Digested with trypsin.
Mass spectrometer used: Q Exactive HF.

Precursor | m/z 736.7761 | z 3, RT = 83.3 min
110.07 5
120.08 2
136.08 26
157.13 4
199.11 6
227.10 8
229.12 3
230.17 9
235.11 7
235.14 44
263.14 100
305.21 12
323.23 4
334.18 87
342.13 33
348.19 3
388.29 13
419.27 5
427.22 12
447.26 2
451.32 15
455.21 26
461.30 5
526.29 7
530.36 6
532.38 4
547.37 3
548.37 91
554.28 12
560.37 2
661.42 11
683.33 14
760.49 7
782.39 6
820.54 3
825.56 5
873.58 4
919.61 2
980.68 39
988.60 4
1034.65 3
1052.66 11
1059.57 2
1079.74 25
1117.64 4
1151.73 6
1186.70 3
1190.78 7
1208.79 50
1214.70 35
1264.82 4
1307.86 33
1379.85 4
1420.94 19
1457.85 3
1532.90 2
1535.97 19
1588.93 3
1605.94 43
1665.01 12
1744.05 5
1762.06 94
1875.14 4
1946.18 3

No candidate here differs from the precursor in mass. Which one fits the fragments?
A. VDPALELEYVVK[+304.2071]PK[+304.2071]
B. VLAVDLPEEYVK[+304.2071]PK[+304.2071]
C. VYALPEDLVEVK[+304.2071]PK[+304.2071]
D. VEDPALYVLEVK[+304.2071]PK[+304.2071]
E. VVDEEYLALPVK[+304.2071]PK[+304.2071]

C - VYALPEDLVEVK[+304.2071]PK[+304.2071]. Compare the matched b and y ions: 4 for A, 4 for B, 15 for C, 7 for D and 4 for E.

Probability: 99%
What each peak is: 136.08 -> immonium Y, 199.11 -> internal PE-CO, 227.10 -> internal PE, 229.12 -> internal DL, 235.11 -> internal YA, 235.14 -> a(2), 263.14 -> b(2), 305.21 -> whole tag, 334.18 -> b(3), 342.13 -> internal PED, 348.19 -> internal YAL, 419.27 -> a(4), 447.26 -> b(4), 451.32 -> y(1), 455.21 -> internal LPED, 530.36 -> y(2)-H2O, 532.38 -> internal VK[+304.2071], 548.37 -> y(2), 554.28 -> internal PEDLV, 661.42 -> internal EVK[+304.2071], 683.33 -> internal PEDLVE, 760.49 -> internal VEVK[+304.2071], 980.68 -> y(3), 1079.74 -> y(4), 1190.78 -> y(5)-H2O, 1208.79 -> y(5), 1307.86 -> y(6), 1420.94 -> y(7), 1535.97 -> y(8), 1665.01 -> y(9), 1744.05 -> y(10)-H2O, 1762.06 -> y(10), 1875.14 -> y(11), 1946.18 -> y(12)